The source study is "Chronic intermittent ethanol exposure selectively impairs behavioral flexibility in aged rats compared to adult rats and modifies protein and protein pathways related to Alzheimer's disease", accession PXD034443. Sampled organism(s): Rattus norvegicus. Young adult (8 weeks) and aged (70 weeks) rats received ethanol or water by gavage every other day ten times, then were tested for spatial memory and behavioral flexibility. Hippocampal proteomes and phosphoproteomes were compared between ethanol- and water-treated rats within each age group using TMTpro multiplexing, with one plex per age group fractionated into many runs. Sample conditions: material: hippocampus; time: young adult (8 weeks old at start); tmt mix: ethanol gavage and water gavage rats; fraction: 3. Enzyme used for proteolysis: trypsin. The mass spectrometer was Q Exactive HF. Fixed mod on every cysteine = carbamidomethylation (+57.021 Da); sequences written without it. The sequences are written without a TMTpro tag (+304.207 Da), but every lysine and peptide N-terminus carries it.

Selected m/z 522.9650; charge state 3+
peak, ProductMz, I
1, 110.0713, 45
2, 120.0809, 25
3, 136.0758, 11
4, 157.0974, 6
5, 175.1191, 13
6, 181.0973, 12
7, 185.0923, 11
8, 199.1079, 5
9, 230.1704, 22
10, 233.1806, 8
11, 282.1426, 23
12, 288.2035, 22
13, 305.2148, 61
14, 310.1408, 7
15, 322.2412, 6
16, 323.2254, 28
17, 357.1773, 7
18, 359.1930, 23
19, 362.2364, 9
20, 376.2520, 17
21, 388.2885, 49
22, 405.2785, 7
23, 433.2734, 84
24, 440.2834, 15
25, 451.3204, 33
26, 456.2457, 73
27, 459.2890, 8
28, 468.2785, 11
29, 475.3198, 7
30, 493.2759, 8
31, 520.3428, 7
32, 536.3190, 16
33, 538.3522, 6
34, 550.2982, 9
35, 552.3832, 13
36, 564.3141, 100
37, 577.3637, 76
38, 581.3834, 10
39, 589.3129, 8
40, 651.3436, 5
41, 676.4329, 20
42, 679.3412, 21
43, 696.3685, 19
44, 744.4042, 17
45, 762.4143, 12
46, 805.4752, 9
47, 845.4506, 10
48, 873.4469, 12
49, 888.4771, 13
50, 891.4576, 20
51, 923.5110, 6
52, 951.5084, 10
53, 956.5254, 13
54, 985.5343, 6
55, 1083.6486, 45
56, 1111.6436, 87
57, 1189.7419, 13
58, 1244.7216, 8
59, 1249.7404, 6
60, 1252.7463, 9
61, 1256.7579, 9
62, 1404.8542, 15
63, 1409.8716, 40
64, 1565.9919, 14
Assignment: GMGEKPPSGV (firm)
Modified residues: only the fixed ones | Chemical formula: C56[13C]14H117N13[15N]4O20S | Theoretical neutral mass: 1565.8733 Da | Matched intensity: 26% | Bonds covered: 6 of 9 | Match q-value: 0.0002 | Protein match: Calcium/calmodulin-dependent protein kinase II inhibitor 2 (Camk2n2, Q9Z2N6) | Residues: 70-79 | Organism: Rattus norvegicus | Neutral mass: 1565.873 Da
Fragment annotation: y2-H2O = 157.0974 | whole tag = 305.2148 | y4 = 359.1930 | b1 = 362.2364 | y5 = 456.2457 | b2 = 493.2759 | b3 = 550.2982 | a4 = 651.3436 | b4 = 679.3412 | a5 = 1083.6486 | b5 = 1111.6436